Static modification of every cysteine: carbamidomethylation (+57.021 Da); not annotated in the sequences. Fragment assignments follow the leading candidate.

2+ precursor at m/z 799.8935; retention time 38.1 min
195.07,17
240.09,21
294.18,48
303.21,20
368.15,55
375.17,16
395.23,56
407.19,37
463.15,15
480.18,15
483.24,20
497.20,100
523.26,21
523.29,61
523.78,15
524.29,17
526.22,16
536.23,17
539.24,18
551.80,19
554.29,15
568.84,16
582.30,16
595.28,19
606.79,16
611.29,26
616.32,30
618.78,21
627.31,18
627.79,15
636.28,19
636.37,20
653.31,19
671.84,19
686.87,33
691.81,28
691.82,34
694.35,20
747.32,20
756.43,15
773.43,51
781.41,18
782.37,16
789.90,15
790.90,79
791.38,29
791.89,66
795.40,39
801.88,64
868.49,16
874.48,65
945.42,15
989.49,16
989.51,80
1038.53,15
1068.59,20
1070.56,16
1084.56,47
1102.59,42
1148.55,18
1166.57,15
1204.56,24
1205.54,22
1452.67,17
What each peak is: 294.18 y2+ +FK, 395.23 y3+ +T, 523.29 y4+ +Q, 636.37 y5+ +I, 773.43 y6+ +H, 874.48 y7+ +T, 989.51 y8+ +D, 1102.59 y9+ +I, 551.80 y9++, 616.32 y10++ +E, 368.15 b3+ +(pyro)-QQQ, 497.20 b4+ +E, 1204.56 b10+, 653.31 b11++ +T, 1452.67 b12+ +F, 1084.56 y9-H2O+, 671.84 y11-NH3++, 480.18 b4-NH3+, 945.42 b8-H2O+, 790.90 prec-H2O++, 791.38 prec-NH3++
Proposed peptides:
1. (pyro)-QQQEIDTHIQTFK, 99%
Modifications: cyclisation to pyroglutamate on the N-terminus
Chemical formula: C70H107N19O24
Calculated mass: 1597.7736 Da
Mass error: -0.7 ppm
Matched intensity: 49%
Species: Candidatus Lokiarchaeum
Order taken from the database: Q1-Q3

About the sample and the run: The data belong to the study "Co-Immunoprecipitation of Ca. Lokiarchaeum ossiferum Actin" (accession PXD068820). Source organism: Candidatus Lokiarchaeum ossiferum. The sample: material: formaldehyde-crosslinked cell lysate; treatment: IgG beads (control); extract: immunoprecipitation, on-bead digest. Digestion protease: trypsin. Acquired on timsTOF HT.